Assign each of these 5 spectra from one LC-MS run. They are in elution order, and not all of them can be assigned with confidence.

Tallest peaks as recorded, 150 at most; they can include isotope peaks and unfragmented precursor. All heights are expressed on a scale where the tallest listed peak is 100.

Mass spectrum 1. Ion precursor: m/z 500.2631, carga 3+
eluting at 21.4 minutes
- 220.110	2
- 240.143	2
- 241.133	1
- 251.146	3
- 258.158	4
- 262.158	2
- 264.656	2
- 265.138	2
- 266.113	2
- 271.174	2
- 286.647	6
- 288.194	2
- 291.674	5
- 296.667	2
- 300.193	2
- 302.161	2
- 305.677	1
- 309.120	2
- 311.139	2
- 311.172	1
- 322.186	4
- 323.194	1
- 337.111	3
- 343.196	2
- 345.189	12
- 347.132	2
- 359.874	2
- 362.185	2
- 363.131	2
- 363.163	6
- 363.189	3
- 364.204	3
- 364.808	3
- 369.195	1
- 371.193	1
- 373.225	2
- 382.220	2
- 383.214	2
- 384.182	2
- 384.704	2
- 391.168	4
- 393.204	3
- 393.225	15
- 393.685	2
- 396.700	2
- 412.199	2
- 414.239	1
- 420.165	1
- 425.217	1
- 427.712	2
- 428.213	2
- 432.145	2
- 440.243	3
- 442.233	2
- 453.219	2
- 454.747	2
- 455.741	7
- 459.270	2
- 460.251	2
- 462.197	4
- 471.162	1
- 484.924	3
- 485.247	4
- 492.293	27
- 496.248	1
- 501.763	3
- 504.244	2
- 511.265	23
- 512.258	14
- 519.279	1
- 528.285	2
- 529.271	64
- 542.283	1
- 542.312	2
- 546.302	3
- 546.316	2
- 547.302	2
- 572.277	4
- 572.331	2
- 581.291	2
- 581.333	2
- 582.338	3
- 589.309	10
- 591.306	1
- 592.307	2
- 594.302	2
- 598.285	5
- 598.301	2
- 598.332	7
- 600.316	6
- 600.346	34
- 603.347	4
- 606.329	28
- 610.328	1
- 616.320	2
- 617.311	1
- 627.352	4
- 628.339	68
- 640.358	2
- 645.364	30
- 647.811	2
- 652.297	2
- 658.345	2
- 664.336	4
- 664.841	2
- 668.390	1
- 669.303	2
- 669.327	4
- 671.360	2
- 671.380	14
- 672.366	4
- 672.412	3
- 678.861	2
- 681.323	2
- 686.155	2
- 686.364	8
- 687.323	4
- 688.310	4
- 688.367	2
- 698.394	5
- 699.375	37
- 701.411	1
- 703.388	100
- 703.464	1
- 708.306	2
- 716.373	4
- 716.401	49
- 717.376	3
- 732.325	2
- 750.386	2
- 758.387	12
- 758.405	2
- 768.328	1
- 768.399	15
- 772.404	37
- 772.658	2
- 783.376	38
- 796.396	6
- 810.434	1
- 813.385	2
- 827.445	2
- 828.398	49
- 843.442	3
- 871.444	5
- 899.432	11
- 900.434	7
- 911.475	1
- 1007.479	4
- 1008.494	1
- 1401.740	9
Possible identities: {"TRSPSVAN(-17.03)PNVAFR": "low, 55%", "TRSPSVANPN(-17.03)VAFR": "very low, 20%"}
Assignments for the leading candidate: 322.186 y2, 393.225 y3, 492.293 y4, 606.329 y5, 703.388 y6, 871.444 y8, 258.158 b2, 345.189 b3, 442.233 b4, 529.271 b5, 265.138 b5^2, 628.339 b6, 699.375 b7, 796.396 b8, 1007.479 b10, 504.244 b10^2, 589.309 b12^2, 686.364 y6-NH3, 783.376 y7-NH3, 427.712 y8-NH3^2, 240.143 b2-H2O, 241.133 b2-NH3, 425.217 b4-NH3, 511.265 b5-H2O, 610.328 b6-H2O, 600.346 a6, 671.380 a7, 768.399 a8, 266.113 internal AN(-17.03)P, 309.120 internal N(-17.03)PN, 311.172 internal PNV, 371.193 internal SPSV, 428.213 y8-NH3^2 iso1

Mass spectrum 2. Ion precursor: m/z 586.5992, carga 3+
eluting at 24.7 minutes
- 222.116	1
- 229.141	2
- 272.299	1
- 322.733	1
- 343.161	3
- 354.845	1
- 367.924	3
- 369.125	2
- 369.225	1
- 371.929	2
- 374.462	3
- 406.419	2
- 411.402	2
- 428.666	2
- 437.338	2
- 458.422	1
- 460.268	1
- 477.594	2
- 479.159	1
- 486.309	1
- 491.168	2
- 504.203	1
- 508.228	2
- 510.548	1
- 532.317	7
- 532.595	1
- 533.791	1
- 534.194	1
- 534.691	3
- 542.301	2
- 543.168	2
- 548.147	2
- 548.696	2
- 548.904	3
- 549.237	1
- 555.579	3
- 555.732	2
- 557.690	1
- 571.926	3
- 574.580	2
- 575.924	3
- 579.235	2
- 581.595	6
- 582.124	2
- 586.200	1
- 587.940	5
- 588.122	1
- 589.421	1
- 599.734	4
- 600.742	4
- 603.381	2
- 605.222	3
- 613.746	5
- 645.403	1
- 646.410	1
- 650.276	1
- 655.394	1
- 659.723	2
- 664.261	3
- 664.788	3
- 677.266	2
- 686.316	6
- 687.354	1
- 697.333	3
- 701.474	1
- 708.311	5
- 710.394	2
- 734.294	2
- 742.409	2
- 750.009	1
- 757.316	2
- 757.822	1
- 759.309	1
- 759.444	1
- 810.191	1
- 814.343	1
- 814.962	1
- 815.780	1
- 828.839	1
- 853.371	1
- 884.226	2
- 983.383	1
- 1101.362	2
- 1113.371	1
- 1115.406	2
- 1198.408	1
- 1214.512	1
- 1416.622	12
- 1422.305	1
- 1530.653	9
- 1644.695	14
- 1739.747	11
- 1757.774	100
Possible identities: {"LNDPSGDFDNLGATKR and a potassium ion in place of a proton (+37.956 Da), position not fixed by the fragments": "low, 40%"}
Assignments: 532.317 y5, 645.403 y6, 759.444 y7, 708.311 y13^2, 1530.653 y14, 1644.695 y15, 548.904 y15^3, 343.161 b3, 1113.371 b10, 742.409 y7-NH3, 1214.512 y11-NH3, 757.316 y14-NH3^2, 814.343 y15-NH3^2, 1757.774 precursor, 549.237 y15^3 iso1, 757.822 y14-NH3^2 iso1

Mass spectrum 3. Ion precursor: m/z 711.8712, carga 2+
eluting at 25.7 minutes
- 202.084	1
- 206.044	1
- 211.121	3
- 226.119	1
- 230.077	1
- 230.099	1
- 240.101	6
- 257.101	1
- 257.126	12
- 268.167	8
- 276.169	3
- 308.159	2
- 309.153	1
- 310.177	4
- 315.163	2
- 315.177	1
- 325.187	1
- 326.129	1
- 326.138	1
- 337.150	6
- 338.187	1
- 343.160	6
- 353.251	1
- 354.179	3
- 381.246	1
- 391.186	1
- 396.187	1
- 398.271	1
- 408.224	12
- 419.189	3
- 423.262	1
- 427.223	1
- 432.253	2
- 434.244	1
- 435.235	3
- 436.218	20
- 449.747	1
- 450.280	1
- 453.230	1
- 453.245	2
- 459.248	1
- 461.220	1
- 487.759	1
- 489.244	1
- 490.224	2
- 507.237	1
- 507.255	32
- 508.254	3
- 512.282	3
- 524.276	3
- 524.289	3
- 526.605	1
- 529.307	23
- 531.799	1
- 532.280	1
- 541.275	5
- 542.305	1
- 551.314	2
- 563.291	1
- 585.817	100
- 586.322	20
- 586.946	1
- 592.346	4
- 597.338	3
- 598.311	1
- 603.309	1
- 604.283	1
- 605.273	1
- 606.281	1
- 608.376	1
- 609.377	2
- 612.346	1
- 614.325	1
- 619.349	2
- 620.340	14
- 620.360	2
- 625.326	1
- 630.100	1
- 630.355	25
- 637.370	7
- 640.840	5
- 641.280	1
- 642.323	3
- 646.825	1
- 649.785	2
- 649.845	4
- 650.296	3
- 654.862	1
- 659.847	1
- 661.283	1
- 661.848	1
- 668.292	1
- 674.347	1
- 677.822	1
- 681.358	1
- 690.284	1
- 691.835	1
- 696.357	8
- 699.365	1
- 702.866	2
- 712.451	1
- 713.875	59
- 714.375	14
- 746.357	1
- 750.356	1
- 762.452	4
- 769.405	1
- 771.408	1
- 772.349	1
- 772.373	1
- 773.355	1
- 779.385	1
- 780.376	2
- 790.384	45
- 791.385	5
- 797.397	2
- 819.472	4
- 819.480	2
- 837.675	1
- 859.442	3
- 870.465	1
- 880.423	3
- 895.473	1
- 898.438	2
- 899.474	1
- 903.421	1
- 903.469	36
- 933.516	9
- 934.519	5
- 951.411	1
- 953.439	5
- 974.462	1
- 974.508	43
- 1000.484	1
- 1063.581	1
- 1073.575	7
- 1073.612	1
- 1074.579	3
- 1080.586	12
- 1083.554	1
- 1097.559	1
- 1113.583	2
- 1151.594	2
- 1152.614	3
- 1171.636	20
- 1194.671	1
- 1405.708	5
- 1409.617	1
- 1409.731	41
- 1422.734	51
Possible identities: {"NDIFNGPGK(+57.02)IYK": "low, 40%"}
Assignments: 310.177 y2, 423.262 y3, 608.376 y4, 762.452 y6, 819.472 y7, 933.516 y8, 1080.586 y9, 597.338 y10^2, 230.077 b2, 343.160 b3, 490.224 b4, 1000.484 b9, 532.280 y9-NH3^2, 326.138 b3-NH3, 202.084 a2, 315.163 a3, 702.866 precursor-H2O^2, 1422.734 precursor, 934.519 y8 iso1

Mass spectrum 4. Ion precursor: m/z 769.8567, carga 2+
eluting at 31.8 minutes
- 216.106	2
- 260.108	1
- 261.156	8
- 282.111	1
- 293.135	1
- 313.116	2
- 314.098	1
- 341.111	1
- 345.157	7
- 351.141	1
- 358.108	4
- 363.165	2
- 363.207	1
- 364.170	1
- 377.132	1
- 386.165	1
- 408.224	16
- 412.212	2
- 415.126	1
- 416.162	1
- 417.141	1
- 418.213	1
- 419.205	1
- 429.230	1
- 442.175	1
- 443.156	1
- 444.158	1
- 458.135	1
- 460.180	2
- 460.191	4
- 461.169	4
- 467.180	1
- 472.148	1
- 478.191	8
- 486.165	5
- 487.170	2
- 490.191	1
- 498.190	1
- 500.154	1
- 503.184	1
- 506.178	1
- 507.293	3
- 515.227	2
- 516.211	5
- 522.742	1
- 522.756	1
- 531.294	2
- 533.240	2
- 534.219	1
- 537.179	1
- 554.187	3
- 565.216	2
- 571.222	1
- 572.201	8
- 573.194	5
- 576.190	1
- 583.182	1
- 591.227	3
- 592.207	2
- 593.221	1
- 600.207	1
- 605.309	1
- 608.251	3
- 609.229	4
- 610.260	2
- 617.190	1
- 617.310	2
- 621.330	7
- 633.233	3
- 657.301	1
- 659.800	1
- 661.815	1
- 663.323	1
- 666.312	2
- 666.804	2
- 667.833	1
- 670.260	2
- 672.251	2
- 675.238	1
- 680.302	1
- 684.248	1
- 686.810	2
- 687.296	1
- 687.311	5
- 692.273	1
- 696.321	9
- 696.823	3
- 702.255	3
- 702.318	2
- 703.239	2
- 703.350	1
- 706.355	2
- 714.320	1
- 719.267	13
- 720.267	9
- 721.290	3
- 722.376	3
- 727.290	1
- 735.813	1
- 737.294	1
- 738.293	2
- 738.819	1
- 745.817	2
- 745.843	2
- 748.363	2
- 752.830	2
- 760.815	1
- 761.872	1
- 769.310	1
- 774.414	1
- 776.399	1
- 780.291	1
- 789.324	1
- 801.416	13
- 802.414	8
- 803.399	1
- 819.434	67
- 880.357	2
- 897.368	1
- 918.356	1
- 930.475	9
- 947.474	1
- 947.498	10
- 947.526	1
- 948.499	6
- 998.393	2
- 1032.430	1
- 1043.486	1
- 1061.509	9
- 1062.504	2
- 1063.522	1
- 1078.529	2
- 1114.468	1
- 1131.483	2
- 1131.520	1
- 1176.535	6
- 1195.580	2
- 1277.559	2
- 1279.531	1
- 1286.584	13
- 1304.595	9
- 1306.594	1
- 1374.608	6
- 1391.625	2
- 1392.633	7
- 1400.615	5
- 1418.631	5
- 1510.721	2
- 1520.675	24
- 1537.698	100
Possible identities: {"FSQDMQ(-17.03)PTNVFGGK": "low, 40%"}
Assignments: 261.156 y3, 408.224 y4, 507.293 y5, 621.330 y6, 722.376 y7, 819.434 y8, 930.475 y9, 1061.509 y10, 1176.535 y11, 1304.595 y12, 1391.625 y13, 696.321 y13^2, 363.165 b3, 478.191 b4, 609.229 b5, 918.356 b8, 1131.483 b10, 801.416 y8-H2O, 1043.486 y10-H2O, 522.742 y10-NH3^2, 1286.584 y12-H2O, 1374.608 y13-NH3, 687.311 y13-H2O^2, 345.157 b3-H2O, 460.180 b4-H2O, 461.169 b4-NH3, 591.227 b5-H2O, 592.207 b5-NH3, 702.255 b6-H2O, 703.239 b6-NH3, 1114.468 b10-NH3, 358.108 internal DMQ(-17.03), 486.165 internal QDMQ(-17.03), 364.170 b3 iso1, 487.170 internal QDMQ(-17.03) iso1, 696.823 y13^2 iso1, 802.414 y8-H2O iso1, 1062.504 y10 iso1

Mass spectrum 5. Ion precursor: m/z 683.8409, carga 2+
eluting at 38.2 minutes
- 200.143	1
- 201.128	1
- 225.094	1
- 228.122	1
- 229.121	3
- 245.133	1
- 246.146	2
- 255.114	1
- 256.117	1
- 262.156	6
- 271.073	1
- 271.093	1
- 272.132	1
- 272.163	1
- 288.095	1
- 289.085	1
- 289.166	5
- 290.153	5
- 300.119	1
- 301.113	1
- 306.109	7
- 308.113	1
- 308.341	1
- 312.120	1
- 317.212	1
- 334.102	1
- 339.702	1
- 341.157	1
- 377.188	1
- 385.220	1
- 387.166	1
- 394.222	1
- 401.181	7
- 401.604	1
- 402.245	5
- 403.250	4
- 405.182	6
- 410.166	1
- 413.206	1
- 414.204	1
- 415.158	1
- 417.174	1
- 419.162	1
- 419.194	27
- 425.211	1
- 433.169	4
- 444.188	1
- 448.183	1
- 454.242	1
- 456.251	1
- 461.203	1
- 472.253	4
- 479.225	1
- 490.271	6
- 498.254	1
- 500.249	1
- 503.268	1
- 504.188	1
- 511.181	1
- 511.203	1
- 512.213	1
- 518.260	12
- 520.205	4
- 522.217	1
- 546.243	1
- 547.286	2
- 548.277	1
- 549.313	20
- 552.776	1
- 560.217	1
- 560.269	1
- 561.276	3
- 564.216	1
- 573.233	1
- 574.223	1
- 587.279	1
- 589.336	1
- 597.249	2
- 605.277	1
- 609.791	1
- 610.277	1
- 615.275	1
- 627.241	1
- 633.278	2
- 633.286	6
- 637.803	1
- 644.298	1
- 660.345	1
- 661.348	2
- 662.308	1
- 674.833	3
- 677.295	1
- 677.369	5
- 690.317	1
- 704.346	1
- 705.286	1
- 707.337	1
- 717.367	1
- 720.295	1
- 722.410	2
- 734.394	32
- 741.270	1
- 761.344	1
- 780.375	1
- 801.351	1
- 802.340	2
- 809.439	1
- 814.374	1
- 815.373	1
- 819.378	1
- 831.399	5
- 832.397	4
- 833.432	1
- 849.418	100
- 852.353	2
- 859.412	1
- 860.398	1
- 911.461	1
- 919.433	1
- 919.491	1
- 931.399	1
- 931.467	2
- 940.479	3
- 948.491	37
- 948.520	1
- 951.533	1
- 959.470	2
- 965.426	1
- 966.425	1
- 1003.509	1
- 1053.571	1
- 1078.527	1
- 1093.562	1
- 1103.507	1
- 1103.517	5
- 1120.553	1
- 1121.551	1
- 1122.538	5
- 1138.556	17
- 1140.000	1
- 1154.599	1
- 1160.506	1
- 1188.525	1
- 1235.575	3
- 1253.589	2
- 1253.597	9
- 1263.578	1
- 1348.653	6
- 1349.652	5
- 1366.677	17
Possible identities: {"IDW(+3.99)VDGQFLNR": "fairly high, 90%"}
Assignments: 289.166 y2, 402.245 y3, 549.313 y4, 677.369 y5, 734.394 y6, 849.418 y7, 425.211 y7^2, 948.491 y8, 1138.556 y9, 1253.589 y10, 229.121 b2, 419.194 b3, 518.260 b4, 633.286 b5, 690.317 b6, 965.426 b8, 1078.527 b9, 272.132 y2-NH3, 385.220 y3-NH3, 660.345 y5-NH3, 717.367 y6-NH3, 831.399 y7-H2O, 931.467 y8-NH3, 1120.553 y9-H2O, 561.276 y9-NH3^2, 1235.575 y10-H2O, 401.181 b3-H2O, 500.249 b4-H2O, 615.275 b5-H2O, 801.351 b7-NH3, 674.833 precursor-H2O^2, 1366.677 precursor, 301.113 internal DGQ, 306.109 internal DW(+3.99), 448.183 internal DGQF, 520.205 internal DW(+3.99)VD, 832.397 y7-H2O iso1, 966.425 b8 iso1, 1121.551 y9-H2O iso1

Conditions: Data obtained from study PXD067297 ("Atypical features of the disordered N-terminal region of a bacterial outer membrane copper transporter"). The sample was prepared from Caulobacter vibrioides NA1000. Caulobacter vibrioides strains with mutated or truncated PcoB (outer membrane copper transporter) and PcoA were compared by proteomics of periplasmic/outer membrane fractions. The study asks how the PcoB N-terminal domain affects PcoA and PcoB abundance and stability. Experimental condition: strain: NA1000; medium: PYE. The protein sample was treated with trypsin for digestion. The spectra were recorded on timsTOF Pro.